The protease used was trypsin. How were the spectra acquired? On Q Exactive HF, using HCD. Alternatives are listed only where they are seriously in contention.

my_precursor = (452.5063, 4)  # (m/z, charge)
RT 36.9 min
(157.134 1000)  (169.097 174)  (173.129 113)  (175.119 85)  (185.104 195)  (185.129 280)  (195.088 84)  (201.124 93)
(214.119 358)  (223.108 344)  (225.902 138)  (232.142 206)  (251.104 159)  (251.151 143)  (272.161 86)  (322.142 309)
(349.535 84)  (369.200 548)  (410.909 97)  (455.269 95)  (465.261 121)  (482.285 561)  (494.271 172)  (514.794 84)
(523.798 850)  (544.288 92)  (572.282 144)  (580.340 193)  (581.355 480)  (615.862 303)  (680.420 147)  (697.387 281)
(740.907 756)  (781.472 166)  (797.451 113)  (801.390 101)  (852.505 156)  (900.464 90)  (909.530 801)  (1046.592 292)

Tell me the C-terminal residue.
R (arginine).

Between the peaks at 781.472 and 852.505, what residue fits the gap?
Gap 71.033: alanine (A), residue mass 71.037.

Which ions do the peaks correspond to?
y1 = 175.119; y2 = 232.142; y3 = 369.200; y3++ = 185.104; y4 = 482.285; y5 = 581.355; y6 = 680.420; y7 = 781.472; y8 = 852.505; y9 = 909.530; y9++ = 455.269; y10 = 1046.592; y10++ = 523.798; y10+++ = 349.535; y11++ = 580.340; y12++ = 615.862; y12+++ = 410.909; y13++ = 697.387; y13+++ = 465.261; y14++ = 740.907; y14+++ = 494.271; y15++ = 797.451; b3 = 214.119; y10-H2O++ = 514.794; AL-CO internal = 157.134; LS-CO internal = 173.129; AL internal = 185.129; HG internal = 195.088; LS internal = 201.124; SY-CO internal = 223.108; SY internal = 251.104; LH internal = 251.151; ALS internal = 272.161; SYA internal = 322.142

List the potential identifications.
AAALSYALHGATVVLHGR 0.99

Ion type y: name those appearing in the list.
y1, y2, y3, y4, y5, y6, y7, y8, y9, y10, y11, y12, y13, y14 and y15.

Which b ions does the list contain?
b3.